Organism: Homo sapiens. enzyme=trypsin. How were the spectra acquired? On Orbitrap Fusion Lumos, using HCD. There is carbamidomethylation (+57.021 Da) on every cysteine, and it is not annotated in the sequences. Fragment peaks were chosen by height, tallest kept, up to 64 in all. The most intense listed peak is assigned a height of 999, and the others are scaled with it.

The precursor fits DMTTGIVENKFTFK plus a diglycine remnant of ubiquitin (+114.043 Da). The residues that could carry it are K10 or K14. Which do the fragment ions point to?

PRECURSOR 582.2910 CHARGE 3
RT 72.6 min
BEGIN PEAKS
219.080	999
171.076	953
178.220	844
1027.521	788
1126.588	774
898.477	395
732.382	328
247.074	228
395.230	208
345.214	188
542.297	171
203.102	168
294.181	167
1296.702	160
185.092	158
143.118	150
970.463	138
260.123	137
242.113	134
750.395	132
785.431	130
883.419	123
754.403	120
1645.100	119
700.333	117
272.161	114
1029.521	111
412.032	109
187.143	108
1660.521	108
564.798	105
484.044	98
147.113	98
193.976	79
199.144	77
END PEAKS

Fits K10, not K14: y2 at 294.181, y3 at 395.230 and y4 at 542.297. The site of modification is K10; the peptide is DMTTGIVENK[+114.0429]FTFK.

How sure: 0.99
Assignments: 219.080 a2; 1027.521 y7; 1126.588 y8; 898.477 y6; 247.074 b2; 395.230 y3; 542.297 y4; 203.102 int. TT; 294.181 y2; 1296.702 y10; 185.092 int. TT-H2O; 260.123 int. TTG; 242.113 int. TTG-H2O; 700.333 b7-H2O; 272.161 int. TGI; 147.113 y1